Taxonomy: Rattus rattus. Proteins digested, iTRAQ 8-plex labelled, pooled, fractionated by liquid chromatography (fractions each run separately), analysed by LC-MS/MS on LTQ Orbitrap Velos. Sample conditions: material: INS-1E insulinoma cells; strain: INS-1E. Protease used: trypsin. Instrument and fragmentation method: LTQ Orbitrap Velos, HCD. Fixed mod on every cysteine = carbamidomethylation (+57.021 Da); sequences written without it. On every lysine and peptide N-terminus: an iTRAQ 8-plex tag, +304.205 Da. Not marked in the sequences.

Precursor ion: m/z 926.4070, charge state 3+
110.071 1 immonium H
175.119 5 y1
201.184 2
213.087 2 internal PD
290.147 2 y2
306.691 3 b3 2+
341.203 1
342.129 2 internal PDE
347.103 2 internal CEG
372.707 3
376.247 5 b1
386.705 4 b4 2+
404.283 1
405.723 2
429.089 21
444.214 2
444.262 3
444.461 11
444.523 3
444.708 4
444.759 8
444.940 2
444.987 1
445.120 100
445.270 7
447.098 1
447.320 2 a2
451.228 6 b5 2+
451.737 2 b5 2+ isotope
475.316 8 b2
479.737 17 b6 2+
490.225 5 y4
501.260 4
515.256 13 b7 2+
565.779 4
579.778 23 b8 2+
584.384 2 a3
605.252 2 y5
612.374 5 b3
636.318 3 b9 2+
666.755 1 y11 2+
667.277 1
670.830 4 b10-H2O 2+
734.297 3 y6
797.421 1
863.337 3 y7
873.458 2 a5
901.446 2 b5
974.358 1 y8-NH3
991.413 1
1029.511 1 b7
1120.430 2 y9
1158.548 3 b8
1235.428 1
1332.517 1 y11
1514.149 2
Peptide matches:
1. AVHCEGAELSSPDEQEEDAEDR (prob. 99%)
Modified residues: only the fixed ones
Calculated mass: 2776.2037 Da
Protein: Non-SMC condensin I complex, subunit G (Ncapg, D3ZD72)
Location: 662-683
Neutral mass: 2776.199 Da